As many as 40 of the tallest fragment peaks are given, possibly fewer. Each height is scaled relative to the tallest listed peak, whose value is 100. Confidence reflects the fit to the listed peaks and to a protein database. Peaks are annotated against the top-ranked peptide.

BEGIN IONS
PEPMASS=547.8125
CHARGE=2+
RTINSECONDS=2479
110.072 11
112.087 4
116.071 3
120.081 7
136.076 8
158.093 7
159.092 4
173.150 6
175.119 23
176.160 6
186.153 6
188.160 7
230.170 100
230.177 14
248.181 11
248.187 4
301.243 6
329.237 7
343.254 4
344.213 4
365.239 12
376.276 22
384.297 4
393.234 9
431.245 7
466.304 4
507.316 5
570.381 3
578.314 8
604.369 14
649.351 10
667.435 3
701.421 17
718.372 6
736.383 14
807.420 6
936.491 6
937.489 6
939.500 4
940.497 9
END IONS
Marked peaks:
112.087: immonium R-NH3
120.081: immonium F
158.093: y(1)-NH3
175.119: y(1)
230.170: intact tag
344.213: b(1)
431.245: b(2)
578.314: b(3)
649.351: b(4)
718.372: b(5)-H2O
736.383: b(5)
807.420: b(6)
Call: [TMT6plex]-NSFASALR
Probability correct: 0.99
Modifications: a TMT 6/10/11-plex tag on the N-terminus
Chemical formula: C45[13C]4H80N13[15N]O14
Precursor mass error: +2.0 ppm
Explained intensity: 47%
Measured neutral mass: 1093.610 Da
Order not shown by the fragments: none

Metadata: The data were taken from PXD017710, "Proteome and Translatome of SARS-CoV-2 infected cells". Sample organism: Homo sapiens. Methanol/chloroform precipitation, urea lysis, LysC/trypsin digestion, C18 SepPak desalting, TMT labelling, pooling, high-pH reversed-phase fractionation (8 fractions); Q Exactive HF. Proteolysis was carried out with trypsin. Fragmentation: HCD; instrument: Q Exactive HF.